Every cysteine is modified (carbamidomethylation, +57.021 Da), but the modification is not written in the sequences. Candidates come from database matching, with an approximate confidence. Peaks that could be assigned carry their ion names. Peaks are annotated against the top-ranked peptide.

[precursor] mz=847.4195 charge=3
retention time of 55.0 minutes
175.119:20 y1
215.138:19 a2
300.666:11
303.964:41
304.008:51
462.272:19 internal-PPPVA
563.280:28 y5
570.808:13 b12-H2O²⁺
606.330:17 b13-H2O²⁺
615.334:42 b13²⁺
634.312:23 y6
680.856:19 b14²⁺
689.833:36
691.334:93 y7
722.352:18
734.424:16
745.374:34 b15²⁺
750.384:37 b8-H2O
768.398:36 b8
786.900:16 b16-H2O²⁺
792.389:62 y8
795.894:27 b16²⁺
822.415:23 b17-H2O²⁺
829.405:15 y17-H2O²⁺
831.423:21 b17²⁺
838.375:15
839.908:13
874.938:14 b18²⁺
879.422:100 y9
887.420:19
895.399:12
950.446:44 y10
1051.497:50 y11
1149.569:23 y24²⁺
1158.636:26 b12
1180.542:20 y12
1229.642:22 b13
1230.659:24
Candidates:
1. ELGSGPARPPPVAMETASTGASDVSR | confident
PTMs: none
Molecular formula: C105H174N32O39S
Calculated mass: 2539.2337 Da
Explained intensity: 77%
Cleavages seen: 13 of 25
Source protein: Reticulon (RTN1, E1BP30)
Residues: 62-87
Organism: Bos taurus
Neutral mass: 2539.237 Da

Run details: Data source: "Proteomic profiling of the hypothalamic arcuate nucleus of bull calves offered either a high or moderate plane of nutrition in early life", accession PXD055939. Organism of origin: Bos taurus. Experimental condition: material: hypothalamic arcuate nucleus. Digestion of the proteins employed trypsin. Precursors were fragmented using HCD; instrument: Q Exactive HF.